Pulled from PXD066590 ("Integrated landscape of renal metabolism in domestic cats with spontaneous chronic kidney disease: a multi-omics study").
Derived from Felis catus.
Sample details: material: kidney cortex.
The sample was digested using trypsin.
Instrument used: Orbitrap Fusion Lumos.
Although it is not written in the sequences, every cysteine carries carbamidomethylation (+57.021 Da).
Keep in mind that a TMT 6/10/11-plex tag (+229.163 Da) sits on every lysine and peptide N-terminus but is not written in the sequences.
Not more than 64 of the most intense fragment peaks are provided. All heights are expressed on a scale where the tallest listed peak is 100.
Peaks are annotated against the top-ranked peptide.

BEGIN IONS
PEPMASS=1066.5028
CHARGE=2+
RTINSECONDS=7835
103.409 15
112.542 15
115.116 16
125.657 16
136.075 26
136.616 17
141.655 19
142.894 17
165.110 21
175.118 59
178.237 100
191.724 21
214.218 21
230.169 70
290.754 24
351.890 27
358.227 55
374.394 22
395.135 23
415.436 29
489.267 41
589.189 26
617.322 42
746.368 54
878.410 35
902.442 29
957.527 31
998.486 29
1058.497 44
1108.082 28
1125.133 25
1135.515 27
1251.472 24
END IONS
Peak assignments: y1 175.118 | y8 998.486 | b1 358.227 | b2 489.267 | b3 617.322 | b4 746.368 | immonium Y 136.075 | intact tag 230.169
Possible identities:
1. QMQEMQEFYAAELER (very likely, 90%)
Modifications: only the fixed ones | Molecular formula: C89[13C]4H143N22[15N]O30S2 | Precursor mass error: -0.3 ppm | Share of listed intensity explained: 36% | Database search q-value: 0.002 | Protein match: AIG1-type G domain-containing protein (A0ABI8AAE0) | Location: 356-370 | Organism: Felis catus | Order taken from the database: M5-E7, F8-E14